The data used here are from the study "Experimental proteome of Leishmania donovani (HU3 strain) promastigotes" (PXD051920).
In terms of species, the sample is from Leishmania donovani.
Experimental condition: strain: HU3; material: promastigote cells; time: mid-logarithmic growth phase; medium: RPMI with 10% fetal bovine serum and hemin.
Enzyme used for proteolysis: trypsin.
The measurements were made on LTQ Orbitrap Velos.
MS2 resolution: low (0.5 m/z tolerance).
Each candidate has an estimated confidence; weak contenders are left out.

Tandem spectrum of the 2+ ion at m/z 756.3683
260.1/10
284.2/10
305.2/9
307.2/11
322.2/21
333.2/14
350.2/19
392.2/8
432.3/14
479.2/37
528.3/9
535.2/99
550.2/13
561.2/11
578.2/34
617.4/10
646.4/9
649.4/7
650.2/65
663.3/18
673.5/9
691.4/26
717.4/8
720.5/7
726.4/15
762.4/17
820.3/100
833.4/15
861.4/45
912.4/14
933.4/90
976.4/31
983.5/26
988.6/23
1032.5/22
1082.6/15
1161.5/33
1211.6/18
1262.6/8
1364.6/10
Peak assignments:
260.1: y2 +LK
726.4: y6
912.4: y8 +DA
983.5: y9 +A
1082.6: y10 +V
1211.6: y11 +E
663.3: y12++ +N
284.2: b2-NH3
Top candidate: WNEVADAYATMLK (prob. 0.90) or WYEVIAVDPMC(+57.02)K selected as M+1 (prob. 0.05)
Chemical formula: C68H102N16O21S | Theoretical neutral mass: 1510.7126 Da | Intensity explained: 13% | Bonds covered: 7 of 12 | Observed mass: 1510.722 Da | Residues whose order the peaks leave open: D6-A7, Y8-M11, L12-K13